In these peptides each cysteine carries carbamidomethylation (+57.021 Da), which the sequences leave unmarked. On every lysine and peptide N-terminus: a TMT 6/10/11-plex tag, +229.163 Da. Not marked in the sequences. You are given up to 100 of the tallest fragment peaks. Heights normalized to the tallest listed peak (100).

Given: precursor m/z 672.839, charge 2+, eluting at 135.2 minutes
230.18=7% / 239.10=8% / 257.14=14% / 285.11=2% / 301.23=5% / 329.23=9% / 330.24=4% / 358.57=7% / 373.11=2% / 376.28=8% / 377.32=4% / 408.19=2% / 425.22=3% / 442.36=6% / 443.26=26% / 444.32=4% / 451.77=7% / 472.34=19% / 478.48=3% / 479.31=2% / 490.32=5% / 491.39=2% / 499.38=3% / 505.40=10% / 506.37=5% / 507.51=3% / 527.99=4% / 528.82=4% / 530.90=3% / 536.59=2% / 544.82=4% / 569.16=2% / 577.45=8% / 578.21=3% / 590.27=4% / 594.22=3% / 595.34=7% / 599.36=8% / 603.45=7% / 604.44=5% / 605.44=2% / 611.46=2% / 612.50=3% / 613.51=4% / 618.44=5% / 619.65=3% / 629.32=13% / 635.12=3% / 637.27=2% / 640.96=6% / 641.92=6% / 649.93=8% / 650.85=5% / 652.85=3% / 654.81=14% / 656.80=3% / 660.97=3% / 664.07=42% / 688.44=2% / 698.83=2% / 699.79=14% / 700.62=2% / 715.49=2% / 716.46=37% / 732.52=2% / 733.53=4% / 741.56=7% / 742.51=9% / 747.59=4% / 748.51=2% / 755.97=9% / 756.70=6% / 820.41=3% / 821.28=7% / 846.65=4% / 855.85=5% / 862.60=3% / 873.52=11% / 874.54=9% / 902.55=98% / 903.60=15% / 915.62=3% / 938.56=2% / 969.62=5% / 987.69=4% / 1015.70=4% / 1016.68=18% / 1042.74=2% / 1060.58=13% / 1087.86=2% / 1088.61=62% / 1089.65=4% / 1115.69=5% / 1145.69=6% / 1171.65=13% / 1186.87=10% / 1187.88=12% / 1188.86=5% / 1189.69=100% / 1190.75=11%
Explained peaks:
257.14  y2 +TH
443.26  y3 +W
629.32  y4 +W
873.52  y6 +PF
472.34  b2 +QN
716.46  b4 +PF
902.55  b5 +W
1088.61  b6 +W
1189.69  b7 +T
239.10  y2-H2O
425.22  y3-H2O
1171.65  b7-H2O
1060.58  a6
664.07  parent-H2O^2
903.60  b5 isotope
1089.65  b6 isotope
1190.75  b7 isotope
Proposed sequence: QNPFWWTH - 99%
Modifications: only the fixed ones; Cleavages seen: 5 of 7; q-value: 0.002; Taxon: Homo sapiens; Measured neutral mass: 1343.663 Da; Specificity: one end was not made by the enzyme; Order not shown by the fragments: Q1-N2, P3-F4

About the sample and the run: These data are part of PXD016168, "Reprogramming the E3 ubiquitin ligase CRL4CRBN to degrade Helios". Sample from Homo sapiens. Experimental condition: run type: fraction series; strain: Jurkat; material: cells; health: T-cell acute lymphoblastic leukemia cell line; time: 4 hours; tmt channels: vehicle (DMSO) x3, ALV1 1 µM, ALV2 1 µM; fraction: 12. Cleavage enzyme: trypsin. MS/MS on Orbitrap Fusion Lumos, fragmentation by CID. The fragment scans are low resolution (about ±0.5 m/z).